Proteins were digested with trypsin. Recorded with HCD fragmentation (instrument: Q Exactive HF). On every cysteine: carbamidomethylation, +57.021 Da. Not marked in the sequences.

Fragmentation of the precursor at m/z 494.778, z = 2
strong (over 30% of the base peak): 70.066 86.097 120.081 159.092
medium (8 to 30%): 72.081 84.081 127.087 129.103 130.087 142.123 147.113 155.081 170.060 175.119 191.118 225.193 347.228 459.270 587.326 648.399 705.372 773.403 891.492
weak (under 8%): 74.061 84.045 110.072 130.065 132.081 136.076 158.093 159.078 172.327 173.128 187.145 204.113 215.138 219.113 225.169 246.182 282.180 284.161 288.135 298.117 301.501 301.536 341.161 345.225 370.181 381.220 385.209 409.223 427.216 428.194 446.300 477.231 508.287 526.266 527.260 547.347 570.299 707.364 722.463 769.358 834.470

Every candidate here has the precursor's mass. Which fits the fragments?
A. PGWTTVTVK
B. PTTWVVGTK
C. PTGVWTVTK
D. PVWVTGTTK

The answer is A, PGWTTVTVK. How many b and y ions match? 10 for A, 2 for B, 3 for C and 2 for D.

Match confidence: 99%
What each peak is: 70.07 -> P immonium | 72.08 -> V immonium | 74.06 -> T immonium | 84.08 -> K-17 immonium | 127.09 -> a2 | 129.10 -> y1-18 | 130.09 -> y1-17 | 147.11 -> y1 | 155.08 -> b2 | 159.09 -> W immonium | 215.14 -> y4-17^2 | 246.18 -> y2 | 288.14 -> int WT | 341.16 -> b3 | 347.23 -> y3 | 409.22 -> y7-17^2 | 446.30 -> y4 | 547.35 -> y5 | 648.40 -> y6 | 834.47 -> y7 | 891.49 -> y8